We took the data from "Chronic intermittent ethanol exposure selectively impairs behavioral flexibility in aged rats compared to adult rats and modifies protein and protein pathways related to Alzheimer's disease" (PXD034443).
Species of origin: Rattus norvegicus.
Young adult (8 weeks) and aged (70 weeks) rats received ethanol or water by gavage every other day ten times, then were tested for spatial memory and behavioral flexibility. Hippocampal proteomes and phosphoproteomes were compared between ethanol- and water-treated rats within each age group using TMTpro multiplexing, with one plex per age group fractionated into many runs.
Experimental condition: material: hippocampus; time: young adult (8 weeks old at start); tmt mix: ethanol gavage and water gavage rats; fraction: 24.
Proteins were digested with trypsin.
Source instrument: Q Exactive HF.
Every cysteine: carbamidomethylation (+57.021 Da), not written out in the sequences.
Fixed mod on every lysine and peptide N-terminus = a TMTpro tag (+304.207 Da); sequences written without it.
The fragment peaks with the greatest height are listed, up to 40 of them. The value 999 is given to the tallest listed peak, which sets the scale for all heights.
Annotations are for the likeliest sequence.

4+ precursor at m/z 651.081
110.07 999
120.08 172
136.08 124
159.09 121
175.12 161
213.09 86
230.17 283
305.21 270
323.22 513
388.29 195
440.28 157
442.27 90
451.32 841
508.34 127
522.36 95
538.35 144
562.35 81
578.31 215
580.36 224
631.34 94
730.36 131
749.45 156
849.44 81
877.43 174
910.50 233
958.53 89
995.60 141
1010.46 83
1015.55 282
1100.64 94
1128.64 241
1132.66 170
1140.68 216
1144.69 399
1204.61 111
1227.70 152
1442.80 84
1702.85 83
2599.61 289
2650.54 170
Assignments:
110.07	immonium H
120.08	immonium F
305.21	whole tag
442.27	b1
451.32	y1
508.34	y2
730.36	b4
849.44	a5
877.43	b5
1204.61	b8
Possible identities:
- HGCAFLVDEVQTGGGCTGK [90%]
Chemical formula: C98[13C]14H179N27[15N]4O35S2
Calculated mass: 2600.2972 Da
Matched intensity: 36%
Cleavages seen: 6 of 18
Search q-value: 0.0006
Protein match: 4-aminobutyrate aminotransferase, mitochondrial (Abat, P50554)
Protein's organism: Rattus norvegicus
Measured neutral mass: 2600.295 Da
Stretches of unproven order: G2-A4, L6-D8, E9-T17